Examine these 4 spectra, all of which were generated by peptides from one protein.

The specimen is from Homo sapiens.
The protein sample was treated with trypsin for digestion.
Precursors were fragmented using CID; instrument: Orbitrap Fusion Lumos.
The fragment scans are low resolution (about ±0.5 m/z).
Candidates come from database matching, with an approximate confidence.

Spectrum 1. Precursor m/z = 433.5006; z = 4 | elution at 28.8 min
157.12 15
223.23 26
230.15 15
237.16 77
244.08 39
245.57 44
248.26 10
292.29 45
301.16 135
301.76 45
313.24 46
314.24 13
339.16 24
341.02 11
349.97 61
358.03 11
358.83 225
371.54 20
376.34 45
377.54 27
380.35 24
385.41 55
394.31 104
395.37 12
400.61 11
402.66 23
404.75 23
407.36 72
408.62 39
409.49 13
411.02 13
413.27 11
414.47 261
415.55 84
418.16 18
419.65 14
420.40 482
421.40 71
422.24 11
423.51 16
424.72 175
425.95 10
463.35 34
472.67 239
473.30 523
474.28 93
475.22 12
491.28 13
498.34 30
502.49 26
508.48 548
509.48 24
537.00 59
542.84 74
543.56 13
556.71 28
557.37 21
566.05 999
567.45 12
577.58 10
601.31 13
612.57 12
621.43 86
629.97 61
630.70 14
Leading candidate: DK[TMT6plex]QDADRPLSK[TMT6plex]
Confidence: very strong, 99%
Matched peaks:
y1+: 376.34
y2+: 463.35
y6++: 472.67
y7++: 508.48
y8++: 566.05
y9++: 629.97
y9+++: 420.40
b2+: 473.30
b3++: 301.16
b4++: 358.83
b5++: 394.31
b2+ isotope: 474.28

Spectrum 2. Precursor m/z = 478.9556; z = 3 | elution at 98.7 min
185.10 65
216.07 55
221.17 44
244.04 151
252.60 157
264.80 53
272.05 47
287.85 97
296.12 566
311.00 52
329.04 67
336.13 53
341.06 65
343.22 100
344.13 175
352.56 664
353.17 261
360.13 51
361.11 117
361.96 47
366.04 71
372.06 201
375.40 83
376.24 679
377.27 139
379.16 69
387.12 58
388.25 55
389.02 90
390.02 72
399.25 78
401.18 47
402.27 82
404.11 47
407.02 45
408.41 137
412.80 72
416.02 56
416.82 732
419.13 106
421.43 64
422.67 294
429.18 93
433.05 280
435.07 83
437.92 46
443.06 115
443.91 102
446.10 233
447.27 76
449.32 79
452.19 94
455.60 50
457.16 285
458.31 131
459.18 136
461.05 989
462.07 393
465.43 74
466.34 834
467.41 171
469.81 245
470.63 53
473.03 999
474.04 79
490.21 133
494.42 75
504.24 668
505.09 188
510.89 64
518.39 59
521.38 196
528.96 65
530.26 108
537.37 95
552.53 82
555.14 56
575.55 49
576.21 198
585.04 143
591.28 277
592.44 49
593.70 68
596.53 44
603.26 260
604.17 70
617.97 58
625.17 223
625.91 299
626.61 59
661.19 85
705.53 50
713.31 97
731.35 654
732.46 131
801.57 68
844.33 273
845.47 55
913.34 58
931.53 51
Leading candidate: FTIQLQLSQK[TMT6plex]
Confidence: very strong, 99%
Matched peaks:
y1+: 376.24
y2+: 504.24
y2++: 252.60
y3+: 591.28
y3++: 296.12
y4++: 352.56
y5++: 416.82
y7++: 537.37
b4+: 490.21
b5+: 603.26
b6+: 731.35
b7+: 844.33
b7++: 422.67
b8+: 931.53
b8++: 466.34
b9++: 530.26
b3-H2O+: 344.13
b6-H2O+: 713.31
b8-H2O++: 457.16
b9-H2O++: 521.38
y1+ isotope: 377.27
y2+ isotope: 505.09
y3+ isotope: 592.44
b5+ isotope: 604.17
b6+ isotope: 732.46
b7+ isotope: 845.47

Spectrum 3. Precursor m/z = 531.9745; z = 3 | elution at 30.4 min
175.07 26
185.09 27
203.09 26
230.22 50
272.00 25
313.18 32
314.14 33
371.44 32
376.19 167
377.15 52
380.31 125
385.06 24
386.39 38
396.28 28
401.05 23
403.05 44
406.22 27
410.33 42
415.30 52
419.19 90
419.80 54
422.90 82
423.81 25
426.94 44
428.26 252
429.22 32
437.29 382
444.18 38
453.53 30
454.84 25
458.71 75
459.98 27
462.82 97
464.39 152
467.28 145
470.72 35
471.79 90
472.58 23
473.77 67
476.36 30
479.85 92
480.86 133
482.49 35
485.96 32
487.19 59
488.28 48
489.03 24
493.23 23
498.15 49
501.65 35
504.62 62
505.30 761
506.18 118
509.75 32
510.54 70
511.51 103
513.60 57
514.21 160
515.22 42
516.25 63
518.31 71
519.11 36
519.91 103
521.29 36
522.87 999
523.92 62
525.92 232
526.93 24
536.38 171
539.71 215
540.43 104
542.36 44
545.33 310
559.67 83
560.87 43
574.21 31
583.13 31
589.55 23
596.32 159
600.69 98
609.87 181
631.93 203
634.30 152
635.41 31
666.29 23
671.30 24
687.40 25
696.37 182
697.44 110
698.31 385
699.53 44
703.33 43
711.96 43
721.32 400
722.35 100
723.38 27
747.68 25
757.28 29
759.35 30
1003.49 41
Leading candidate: TTEALK[TMT6plex]SEEK[TMT6plex]
Confidence: very strong, 99%
Matched peaks:
y1+: 376.19
y2+: 505.30
y3+: 634.30
y4+: 721.32
y5++: 539.71
y6++: 596.32
y7++: 631.93
y8++: 696.37
b2+: 203.09
b4+: 403.05
b5+: 516.25
b6++: 437.29
b7++: 480.86
b8++: 545.33
b9++: 609.87
b6-H2O++: 428.26
b7-H2O++: 471.79
b8-H2O++: 536.38
a2+: 175.07
precursor-H2O+++: 525.92
y1+ isotope: 377.15
y2+ isotope: 506.18
y3+ isotope: 635.41
y4+ isotope: 722.35

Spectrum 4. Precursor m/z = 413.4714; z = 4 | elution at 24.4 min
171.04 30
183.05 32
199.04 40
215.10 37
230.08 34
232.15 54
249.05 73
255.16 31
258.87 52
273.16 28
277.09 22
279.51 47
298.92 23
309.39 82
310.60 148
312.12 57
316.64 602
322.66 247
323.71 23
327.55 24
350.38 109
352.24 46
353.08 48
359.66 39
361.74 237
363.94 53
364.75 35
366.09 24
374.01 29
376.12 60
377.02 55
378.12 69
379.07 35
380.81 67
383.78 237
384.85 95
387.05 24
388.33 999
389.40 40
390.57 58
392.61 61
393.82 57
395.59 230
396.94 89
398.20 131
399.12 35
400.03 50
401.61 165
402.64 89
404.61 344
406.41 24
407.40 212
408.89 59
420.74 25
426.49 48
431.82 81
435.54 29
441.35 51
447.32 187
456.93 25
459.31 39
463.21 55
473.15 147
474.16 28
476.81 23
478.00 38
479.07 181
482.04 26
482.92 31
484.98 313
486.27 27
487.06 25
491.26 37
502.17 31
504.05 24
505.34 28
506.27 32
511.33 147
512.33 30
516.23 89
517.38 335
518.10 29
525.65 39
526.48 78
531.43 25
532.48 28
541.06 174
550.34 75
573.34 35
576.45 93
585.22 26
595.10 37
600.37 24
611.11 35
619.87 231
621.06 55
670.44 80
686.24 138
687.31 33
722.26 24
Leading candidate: TPLTSADEHVHSK[TMT6plex]
Confidence: very strong, 99%
Matched peaks:
y2+: 463.21
y3+: 600.37
y4++: 350.38
y6+++: 322.66
y7++: 541.06
y8++: 576.45
y9++: 619.87
y11+++: 484.98
b2+: 199.04
b3+: 312.12
b7+: 686.24
y12+++ or b10-H2O++: 517.38
b7+ isotope: 687.31

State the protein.
Centrosomal protein of 170 kDa (CEP170, Q5SW79).